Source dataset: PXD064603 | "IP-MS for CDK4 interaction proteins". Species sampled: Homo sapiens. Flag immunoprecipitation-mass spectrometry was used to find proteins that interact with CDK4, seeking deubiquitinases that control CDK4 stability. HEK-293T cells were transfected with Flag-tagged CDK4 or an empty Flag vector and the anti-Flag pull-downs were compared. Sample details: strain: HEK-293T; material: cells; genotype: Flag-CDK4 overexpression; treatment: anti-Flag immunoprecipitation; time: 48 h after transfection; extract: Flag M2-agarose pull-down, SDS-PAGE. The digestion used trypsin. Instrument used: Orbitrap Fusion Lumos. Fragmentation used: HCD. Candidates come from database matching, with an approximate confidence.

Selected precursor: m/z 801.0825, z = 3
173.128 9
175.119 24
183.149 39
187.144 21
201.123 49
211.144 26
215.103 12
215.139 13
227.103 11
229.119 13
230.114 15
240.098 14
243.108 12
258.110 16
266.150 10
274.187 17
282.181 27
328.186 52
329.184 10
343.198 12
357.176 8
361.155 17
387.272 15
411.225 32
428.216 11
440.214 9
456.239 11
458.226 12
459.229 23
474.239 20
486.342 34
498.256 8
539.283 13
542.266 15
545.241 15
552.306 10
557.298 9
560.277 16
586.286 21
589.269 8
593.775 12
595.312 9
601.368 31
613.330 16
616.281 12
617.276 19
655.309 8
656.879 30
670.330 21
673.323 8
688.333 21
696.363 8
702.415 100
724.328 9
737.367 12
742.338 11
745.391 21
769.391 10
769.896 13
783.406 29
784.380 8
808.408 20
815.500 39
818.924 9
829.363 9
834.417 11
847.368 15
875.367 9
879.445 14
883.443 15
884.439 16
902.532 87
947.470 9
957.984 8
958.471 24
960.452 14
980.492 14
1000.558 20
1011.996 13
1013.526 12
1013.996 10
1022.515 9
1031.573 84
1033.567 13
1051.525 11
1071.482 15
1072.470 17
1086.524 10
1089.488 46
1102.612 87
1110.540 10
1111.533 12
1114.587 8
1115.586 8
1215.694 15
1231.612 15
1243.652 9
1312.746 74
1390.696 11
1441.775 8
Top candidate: TINQESC[Propionamide]IEPLAESITDVLVR
Assignment confidence: 90%
Modified residues: propionamide on C7 | Molecular formula: C102H173N27O37S | Error: +2.1 ppm | Share of listed intensity explained: 60% | Bond coverage: 18 of 20 | Protein's organism: Homo sapiens
Labelled peaks:
173.128  SI-CO internal
175.119  y1
183.149  PL-CO internal
187.144  a2
201.123  SI internal
211.144  PL internal
215.103  DV internal
215.139  b2
227.103  EP internal
230.114  QE-CO internal
240.098  QE-H2O internal
243.108  NQ internal
258.110  QE internal
274.187  y2
282.181  PLA internal
328.186  DVL internal
329.184  b3
343.198  y6-NH3++
387.272  y3
411.225  EPLA internal
440.214  b4-NH3
486.342  y4
498.256  PLAES internal
586.286  b5
601.368  y5
655.309  b6-H2O
656.879  y12++
673.323  b6
702.415  y6
815.500  y7
847.368  b7
902.532  y8
960.452  b8
1031.573  y9
1071.482  b9-H2O
1072.470  b9-NH3
1089.488  b9
1102.612  y10
1215.694  y11
1312.746  y12